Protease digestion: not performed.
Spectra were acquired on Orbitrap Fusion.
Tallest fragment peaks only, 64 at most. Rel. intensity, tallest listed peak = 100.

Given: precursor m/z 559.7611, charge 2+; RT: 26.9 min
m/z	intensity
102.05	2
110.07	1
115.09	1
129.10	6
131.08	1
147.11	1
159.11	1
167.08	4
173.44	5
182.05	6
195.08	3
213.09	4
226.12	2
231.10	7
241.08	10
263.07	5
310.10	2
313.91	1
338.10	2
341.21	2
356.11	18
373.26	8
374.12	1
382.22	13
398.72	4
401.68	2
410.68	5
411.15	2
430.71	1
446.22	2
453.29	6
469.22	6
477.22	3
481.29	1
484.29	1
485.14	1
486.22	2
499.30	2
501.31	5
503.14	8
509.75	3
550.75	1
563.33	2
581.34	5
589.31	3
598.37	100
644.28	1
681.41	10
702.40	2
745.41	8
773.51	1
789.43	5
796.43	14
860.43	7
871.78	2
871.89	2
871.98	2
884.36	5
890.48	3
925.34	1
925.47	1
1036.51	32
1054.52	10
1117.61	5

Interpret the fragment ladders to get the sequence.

The neutral mass of the precursor (m/z 559.7611, 2+) is 1117.508 Da.

With water plus a proton (19.018) as the starting point, the y ladder from the C-terminus reads:
y(n) 373.26: +354.24 = a stretch that the mass alone does not identify
y(n) 501.31: +128.05 = Q
y(n) 598.37: +97.06 = P
y(n) 745.41: +147.04 = M(+15.99)
y(n) 860.43: +115.02 = D
Gap between the last y ion and the whole peptide (MH+): 258.08 = possibly E + E

Together the steps give <258.08>DM(+15.99)PQ<354.24>, with each open stretch written as its mass.

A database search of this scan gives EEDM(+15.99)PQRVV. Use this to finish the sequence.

The gap of 258.08 is EE, calculated 258.085.
The gap of 354.24 is RVV, calculated 354.238.
Calculated mass 1117.507 Da; observed 1117.508 Da.

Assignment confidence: confident
Explained peaks: 102.05 is a1 | 226.12 is internal PQ | 231.10 is a2 | 241.08 is b2-H2O | 263.07 is internal DM(+15.99) | 356.11 is b3-H2O | 373.26 is y3 | 374.12 is b3 | 382.22 is internal PQR | 398.72 is y7-CH4SO 2+ | 430.71 is y7 2+ | 481.29 is internal PQRV | 484.29 is y4-NH3 | 501.31 is y4 | 503.14 is b4-H2O | 550.75 is p-H2O 2+ | 581.34 is y5-NH3 | 598.37 is y5 | 681.41 is y6-CH4SO | 745.41 is y6 | 796.43 is y7-CH4SO | 860.43 is y7 | 884.36 is b7-H2O
Likely co-fragmented peptide: ASATSLGHFTK, charge 2, m/z 560.29; its peaks: 147.11 is y1 | 589.31 is y5 | 702.40 is y6 | 789.43 is y7 | 890.48 is y8